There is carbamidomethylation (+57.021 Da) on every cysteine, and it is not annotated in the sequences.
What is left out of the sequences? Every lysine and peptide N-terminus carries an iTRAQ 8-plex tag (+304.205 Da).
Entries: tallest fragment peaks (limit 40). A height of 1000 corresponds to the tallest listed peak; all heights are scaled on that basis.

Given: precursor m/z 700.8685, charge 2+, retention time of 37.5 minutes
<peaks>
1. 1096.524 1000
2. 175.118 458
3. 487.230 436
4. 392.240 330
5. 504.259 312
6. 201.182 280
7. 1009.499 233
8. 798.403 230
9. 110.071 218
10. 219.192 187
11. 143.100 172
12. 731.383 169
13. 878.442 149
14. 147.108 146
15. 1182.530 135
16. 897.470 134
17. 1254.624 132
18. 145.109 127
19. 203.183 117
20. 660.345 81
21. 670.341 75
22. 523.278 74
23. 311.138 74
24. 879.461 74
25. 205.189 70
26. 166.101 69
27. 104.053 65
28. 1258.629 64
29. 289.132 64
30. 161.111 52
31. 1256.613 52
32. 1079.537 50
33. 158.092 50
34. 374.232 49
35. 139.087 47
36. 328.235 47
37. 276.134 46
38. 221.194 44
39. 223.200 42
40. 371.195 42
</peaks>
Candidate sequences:
1. SMFAGVPTMR: 99%
Mods: only the fixed ones
Formula: C54[13C]7H101N16[15N]O16S2
Calculated mass: 1399.7259 Da
Precursor mass error: -2.5 ppm
Cleavages seen: 7 of 9
Order not shown by the fragments: P7-M9
Matched peaks:
104.053,M immonium
158.092,y1-17
175.118,y1
276.134,FAG internal
289.132,y2-17
392.240,b1
487.230,y4-17
504.259,y4
523.278,b2
660.345,y6
670.341,b3
731.383,y7
798.403,b5
878.442,y8
879.461,b6-18
897.470,b6
1009.499,y9

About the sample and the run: enzyme=trypsin. The data come from Q Exactive.